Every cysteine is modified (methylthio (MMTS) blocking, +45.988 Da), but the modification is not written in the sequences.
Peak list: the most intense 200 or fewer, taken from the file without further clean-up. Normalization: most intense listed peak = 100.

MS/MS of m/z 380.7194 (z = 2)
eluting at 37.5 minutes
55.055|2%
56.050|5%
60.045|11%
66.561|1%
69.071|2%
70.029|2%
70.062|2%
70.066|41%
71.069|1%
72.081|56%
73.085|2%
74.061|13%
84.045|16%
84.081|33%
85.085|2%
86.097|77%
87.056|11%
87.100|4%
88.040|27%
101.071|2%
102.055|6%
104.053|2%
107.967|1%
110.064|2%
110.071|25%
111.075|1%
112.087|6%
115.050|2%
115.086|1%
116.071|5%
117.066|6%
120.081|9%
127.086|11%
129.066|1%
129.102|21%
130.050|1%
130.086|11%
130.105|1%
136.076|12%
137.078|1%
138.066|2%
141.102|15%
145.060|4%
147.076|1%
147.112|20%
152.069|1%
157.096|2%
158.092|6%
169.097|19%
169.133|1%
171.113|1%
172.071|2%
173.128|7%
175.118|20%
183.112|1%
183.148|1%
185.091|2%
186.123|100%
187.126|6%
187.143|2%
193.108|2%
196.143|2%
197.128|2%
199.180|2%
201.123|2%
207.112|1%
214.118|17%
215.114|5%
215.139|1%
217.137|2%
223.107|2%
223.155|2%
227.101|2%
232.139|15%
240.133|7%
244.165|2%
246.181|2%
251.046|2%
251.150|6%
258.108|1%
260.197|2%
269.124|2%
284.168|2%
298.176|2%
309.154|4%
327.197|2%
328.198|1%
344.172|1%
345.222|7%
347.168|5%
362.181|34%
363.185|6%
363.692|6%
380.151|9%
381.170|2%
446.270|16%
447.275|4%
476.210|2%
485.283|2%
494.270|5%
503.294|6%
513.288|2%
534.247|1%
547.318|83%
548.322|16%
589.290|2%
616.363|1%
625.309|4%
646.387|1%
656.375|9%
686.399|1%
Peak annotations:
175.118 y1 +R
232.139 y2 +G
345.222 y3 +I
446.270 y4 +T
547.318 y5 +T
646.387 y6 +V
214.118 b2 +NV
158.092 y1-17
215.114 y2-17
87.056 a1
186.123 a2
171.113 int IG
173.128 int VT-28
183.112 int VT-18
187.143 int TI-28
197.128 int TI-18
201.123 int VT
215.139 int TI
72.081 imm(V)
74.061 imm(T)
86.097 imm(L/I)
112.087 imm(R-17)
73.085 imm(V) 13C
87.100 imm(L/I) 13C
187.126 a2 13C
447.275 y4 13C
548.322 y5 13C
Best candidate: NVTTIGR
Estimated confidence: secure
Lower-ranked matches: none close
PTMs: none
Elemental formula: C31H57N11O11
Error: +0.5 ppm
Intensity explained: 50%
Protein: DNA damage response protein kinase DUN1 (DUN1, P39009)
Residues whose order the peaks leave open: none

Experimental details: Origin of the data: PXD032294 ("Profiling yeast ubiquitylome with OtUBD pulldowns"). organism=Saccharomyces cerevisiae. Proteins were subjected to digestion with trypsin. Spectra were acquired on Q Exactive.